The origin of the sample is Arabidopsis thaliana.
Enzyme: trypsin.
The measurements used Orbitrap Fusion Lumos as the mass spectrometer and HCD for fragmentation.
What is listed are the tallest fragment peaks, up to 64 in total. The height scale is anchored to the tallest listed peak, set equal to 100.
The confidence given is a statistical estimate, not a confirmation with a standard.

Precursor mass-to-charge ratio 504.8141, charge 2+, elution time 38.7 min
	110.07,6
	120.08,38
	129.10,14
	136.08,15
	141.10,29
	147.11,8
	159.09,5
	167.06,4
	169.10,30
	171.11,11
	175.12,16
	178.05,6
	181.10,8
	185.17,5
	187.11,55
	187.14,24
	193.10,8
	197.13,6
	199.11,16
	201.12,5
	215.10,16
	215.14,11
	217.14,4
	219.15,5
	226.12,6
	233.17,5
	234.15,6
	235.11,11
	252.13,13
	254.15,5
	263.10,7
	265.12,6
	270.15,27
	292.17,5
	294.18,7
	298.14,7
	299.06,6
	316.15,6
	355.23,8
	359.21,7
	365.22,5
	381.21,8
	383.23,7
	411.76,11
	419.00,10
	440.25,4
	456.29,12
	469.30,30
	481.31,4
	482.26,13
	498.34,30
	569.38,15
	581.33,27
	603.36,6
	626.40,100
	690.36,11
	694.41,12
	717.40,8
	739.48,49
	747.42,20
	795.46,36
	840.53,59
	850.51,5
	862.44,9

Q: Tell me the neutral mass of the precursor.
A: With 1.00728 as the proton mass, (m/z − 1.00728) × 2 = 1007.614 Da.

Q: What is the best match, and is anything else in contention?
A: APTLGAPLLR - very high, 99%

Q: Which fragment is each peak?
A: a2 at 141.10; b2 at 169.10; internal LG at 171.11; y1 at 175.12; internal PT-18 at 181.10; internal TL-28 at 187.14; internal TL-18 at 197.13; internal PT at 199.11; internal TL at 215.14; internal GAP at 226.12; b3-18 at 252.13; b3 at 270.15; a4 at 355.23; b4-18 at 365.22; b4 at 383.23; y8-18(2+) at 411.76; b5 at 440.25; y9(2+) at 469.30; y4-17 at 481.31; y4 at 498.34; y5 at 569.38; y6 at 626.40; y7 at 739.48; y8 at 840.53
Likely also present: DVTIVTFSK (2+), giving y1 at 147.11; b2 at 215.10; y2 at 234.15; b3 at 316.15; y3 at 381.21; y4 at 482.26; y5 at 581.33; y6 at 694.41; y7 at 795.46